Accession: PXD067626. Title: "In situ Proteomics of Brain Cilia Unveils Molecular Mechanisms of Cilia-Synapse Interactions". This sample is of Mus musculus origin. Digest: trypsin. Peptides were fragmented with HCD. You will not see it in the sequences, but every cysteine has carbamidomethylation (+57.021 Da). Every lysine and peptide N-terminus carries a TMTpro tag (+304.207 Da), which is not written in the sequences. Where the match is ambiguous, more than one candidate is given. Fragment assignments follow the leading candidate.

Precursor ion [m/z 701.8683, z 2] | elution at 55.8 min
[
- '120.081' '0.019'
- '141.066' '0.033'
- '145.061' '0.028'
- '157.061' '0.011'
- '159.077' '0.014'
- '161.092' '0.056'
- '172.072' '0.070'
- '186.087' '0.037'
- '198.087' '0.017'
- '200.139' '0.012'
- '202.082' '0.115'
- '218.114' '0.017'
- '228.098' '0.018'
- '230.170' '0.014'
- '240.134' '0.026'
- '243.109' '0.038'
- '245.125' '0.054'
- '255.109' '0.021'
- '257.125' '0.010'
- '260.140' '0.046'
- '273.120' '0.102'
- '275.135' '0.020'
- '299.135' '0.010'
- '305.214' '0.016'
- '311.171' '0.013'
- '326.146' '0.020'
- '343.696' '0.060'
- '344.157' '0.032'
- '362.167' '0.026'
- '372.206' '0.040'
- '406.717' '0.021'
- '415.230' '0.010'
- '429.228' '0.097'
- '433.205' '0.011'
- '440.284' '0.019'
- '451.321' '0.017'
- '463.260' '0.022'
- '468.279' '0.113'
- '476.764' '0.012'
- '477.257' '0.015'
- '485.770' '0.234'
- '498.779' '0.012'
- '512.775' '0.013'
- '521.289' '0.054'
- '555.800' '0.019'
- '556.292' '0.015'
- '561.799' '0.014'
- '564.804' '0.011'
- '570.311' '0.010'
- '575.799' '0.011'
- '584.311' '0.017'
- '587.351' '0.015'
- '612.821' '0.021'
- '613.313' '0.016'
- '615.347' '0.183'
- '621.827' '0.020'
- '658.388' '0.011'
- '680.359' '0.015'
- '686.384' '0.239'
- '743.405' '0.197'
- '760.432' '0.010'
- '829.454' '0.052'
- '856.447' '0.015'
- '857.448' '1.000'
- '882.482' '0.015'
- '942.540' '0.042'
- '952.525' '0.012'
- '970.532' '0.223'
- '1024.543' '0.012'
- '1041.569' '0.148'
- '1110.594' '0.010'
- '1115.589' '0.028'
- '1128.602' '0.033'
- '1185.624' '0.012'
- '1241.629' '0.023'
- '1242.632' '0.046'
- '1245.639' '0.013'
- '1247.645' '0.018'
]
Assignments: 120.081: Imm-F, 141.066: AS-H2O internal, 145.061: SG internal, 159.077: AS internal, 161.092: y2, 172.072: GN internal, 186.087: GGA internal, 202.082: SGG internal, 218.114: y3, 243.109: AGN internal, 257.125: y4-H2O, 273.120: ASGG internal, 275.135: y4, 305.214: cleaved tag, 344.157: y5-H2O, 362.167: y5, 433.205: y6, 440.284: a1, 468.279: b1, 587.351: a2, 615.347: b2, 658.388: a3, 686.384: b3, 743.405: b4, 829.454: a5, 857.448: b5, 942.540: a6, 952.525: b6-H2O, 970.532: b6, 1024.543: b7-NH3, 1041.569: b7, 1110.594: b8-H2O, 1128.602: b8, 1185.624: b9
Peptide candidates:
1. YFAGNLASGGAA	confident, 99%
Mods: only the fixed ones
Formula: C57[13C]7H96N14[15N]2O19
Calculated mass: 1401.7213 Da
Bond coverage: 10 of 11
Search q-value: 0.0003
Specificity: one end was not made by the enzyme
Stretches of unproven order: none